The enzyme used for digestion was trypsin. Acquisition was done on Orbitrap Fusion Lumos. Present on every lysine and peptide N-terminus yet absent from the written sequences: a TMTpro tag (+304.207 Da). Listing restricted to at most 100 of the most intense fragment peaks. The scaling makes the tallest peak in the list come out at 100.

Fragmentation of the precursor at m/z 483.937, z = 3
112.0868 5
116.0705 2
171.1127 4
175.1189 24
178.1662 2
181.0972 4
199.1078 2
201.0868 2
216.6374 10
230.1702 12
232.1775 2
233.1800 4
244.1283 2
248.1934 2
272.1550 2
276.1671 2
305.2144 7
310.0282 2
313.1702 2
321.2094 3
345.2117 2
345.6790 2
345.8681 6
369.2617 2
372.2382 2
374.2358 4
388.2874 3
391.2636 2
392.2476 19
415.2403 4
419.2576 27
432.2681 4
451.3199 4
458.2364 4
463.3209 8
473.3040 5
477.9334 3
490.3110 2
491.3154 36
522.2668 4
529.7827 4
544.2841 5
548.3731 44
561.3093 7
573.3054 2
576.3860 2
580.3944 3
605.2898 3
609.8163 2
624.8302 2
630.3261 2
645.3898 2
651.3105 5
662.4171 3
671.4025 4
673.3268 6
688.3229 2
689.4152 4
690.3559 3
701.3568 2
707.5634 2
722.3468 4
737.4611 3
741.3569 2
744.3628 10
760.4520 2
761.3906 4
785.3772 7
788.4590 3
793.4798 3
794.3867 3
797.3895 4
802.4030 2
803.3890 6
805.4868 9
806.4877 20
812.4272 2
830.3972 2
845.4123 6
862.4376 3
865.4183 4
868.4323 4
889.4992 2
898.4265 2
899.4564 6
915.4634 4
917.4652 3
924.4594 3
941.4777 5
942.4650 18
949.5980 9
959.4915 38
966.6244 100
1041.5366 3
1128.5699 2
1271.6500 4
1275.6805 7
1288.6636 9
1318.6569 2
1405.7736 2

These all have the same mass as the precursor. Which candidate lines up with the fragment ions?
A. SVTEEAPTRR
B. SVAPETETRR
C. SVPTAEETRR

Best fit: C
Matching b and y ions: 8 for A, 11 for B and 16 for C.

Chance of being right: 99%
Matched peaks: y1 at 175.1189 | y3 at 432.2681 | y3 2+ at 216.6374 | y4 at 561.3093 | y5 at 690.3559 | y5 2+ at 345.6790 | y6 at 761.3906 | y7 at 862.4376 | y8 at 959.4915 | y9 2+ at 529.7827 | b1 at 392.2476 | b2 at 491.3154 | b4 at 689.4152 | b5 at 760.4520 | b6 at 889.4992 | b9 at 1275.6805 | y3-NH3 at 415.2403 | y4-NH3 at 544.2841 | y4-H2O 2+ at 272.1550 | y5-NH3 at 673.3268 | y6-NH3 at 744.3628 | y7-NH3 at 845.4123 | y8-H2O at 941.4777 | y8-NH3 at 942.4650 | y9-NH3 at 1041.5366 | b2-H2O at 473.3040 | b4-H2O at 671.4025 | a2 at 463.3209 | precursor-H2O 3+ at 477.9334 | imm. R-NH3 at 112.0868 | tag ion at 305.2144